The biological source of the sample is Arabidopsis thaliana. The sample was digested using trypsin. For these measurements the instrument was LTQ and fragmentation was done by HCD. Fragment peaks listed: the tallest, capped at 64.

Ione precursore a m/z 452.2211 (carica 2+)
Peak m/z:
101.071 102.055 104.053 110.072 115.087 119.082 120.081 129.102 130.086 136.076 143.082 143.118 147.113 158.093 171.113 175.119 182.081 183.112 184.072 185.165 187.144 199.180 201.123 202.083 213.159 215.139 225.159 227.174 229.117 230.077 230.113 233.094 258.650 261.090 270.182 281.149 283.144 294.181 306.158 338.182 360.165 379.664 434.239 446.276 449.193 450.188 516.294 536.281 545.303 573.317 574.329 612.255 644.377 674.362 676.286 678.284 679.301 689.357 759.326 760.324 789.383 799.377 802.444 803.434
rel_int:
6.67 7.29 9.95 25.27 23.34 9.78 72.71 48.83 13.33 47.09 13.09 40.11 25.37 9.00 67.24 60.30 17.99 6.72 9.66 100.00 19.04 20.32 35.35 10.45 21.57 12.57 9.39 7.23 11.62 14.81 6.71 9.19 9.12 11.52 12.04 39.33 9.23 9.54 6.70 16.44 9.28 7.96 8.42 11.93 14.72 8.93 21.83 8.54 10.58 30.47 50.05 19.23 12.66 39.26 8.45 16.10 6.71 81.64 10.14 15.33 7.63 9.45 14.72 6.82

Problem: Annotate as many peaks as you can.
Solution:
| m/z | ion |
|---|---|
| 175.119 | y1+ |
| 306.158 | y2+ |
| 516.294 | y4+ |
| 258.650 | y4++ |
| 573.317 | y5+ |
| 674.362 | y6+ |
| 789.383 | y7+ |
| 230.077 | b2+ |
| 158.093 | y1-NH3+ |
| 202.083 | a2+ |
| 104.053 | immonium M |

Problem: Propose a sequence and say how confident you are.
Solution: NDTGPLMR, 99%

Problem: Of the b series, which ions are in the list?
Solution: b2.

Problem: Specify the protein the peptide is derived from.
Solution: DNA-directed RNA polymerase II subunit RPB1 (NRPB1, P18616), residues 1413 to 1420; it is shared, with other genes numbering 1.

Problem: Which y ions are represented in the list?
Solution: y1, y2, y4, y5, y6 and y7.